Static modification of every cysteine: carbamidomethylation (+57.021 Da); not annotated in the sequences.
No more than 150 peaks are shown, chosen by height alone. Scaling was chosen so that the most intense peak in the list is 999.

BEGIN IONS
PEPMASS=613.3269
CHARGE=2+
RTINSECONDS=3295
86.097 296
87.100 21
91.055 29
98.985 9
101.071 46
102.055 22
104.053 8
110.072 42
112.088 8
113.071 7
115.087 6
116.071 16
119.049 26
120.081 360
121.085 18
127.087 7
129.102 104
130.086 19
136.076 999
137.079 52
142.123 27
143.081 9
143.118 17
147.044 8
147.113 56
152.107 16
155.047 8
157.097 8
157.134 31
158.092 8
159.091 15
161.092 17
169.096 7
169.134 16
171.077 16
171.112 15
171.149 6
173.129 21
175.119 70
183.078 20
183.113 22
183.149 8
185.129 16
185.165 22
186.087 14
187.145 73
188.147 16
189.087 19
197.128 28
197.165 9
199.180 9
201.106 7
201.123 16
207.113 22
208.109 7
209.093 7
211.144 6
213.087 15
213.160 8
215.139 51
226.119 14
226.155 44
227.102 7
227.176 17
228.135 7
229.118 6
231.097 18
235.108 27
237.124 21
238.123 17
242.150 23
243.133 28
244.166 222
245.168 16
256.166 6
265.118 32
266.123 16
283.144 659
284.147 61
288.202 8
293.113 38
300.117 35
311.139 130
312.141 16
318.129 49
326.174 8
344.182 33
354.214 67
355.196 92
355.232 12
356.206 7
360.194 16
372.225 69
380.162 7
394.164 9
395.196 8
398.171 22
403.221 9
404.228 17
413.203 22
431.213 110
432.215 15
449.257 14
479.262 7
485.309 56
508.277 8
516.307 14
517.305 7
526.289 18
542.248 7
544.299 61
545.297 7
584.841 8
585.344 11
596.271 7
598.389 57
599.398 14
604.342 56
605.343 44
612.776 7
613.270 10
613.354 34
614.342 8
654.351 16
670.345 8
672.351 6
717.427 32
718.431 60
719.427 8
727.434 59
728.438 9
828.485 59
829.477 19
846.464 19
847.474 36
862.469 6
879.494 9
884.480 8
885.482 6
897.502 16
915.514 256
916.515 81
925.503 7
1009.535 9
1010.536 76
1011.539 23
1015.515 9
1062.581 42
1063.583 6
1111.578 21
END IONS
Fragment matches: y(1) +K at 147.113, y(2) +P at 244.166, y(3) +Q at 372.225, y(4) +I at 485.309, y(5) +L at 598.389, y(6) +E at 727.434, y(7) +T at 828.485, y(8) +S at 915.514, y(9) +F at 1062.581, b(2) +YF at 311.139, b(3) +S at 398.171, y(1)-H2O at 129.102, y(1)-NH3 at 130.086, y(2)-H2O at 226.155, y(3)-H2O at 354.214, y(3)-NH3 at 355.196, y(8)-H2O at 897.502, y(8)-H2O 2+ at 449.257, b(3)-H2O at 380.162, a(2) at 283.144, internal ST-CO at 161.092, internal ST-H2O at 171.077, internal ST at 189.087, internal LI-CO at 199.180, internal FS-CO at 207.113, internal TE-H2O at 213.087, internal EL-CO at 215.139, internal QP at 226.119, internal LI at 227.176, internal TE at 231.097, internal FS at 235.108, internal IQ at 242.150, internal EL at 243.133, internal STE-H2O at 300.117, internal STE at 318.129, internal TEL-H2O at 326.174, internal TEL at 344.182, internal LIQ at 355.232, internal STEL at 431.213, immonium L/I at 86.097, immonium Q at 101.071, immonium E at 102.055, immonium F at 120.081, immonium Y at 136.076, immonium L/I isotope at 87.100, immonium F isotope at 121.085, immonium Y isotope at 137.079, y(2) isotope at 245.168, a(2) isotope at 284.147, b(2) isotope at 312.141, internal STEL isotope at 432.215, y(5) isotope at 599.398, y(6) isotope at 728.438, y(8) isotope at 916.515, y(9) isotope at 1063.583
Sequence: YFSTELIQPK - very strong, 99%
PTMs: none
Chemical formula: C58H88N12O17
Protein match: Cysteine synthase (MXAN_0992, Q1DDM0)
Location: 304-313
Protein's organism: Myxococcus xanthus
Measured neutral mass: 1224.639 Da

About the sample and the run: Species: Myxococcus xanthus DK 1622. Conditions of this sample: strain: DK1622 derivative. Protease for the digest: trypsin. MS used: Q Exactive.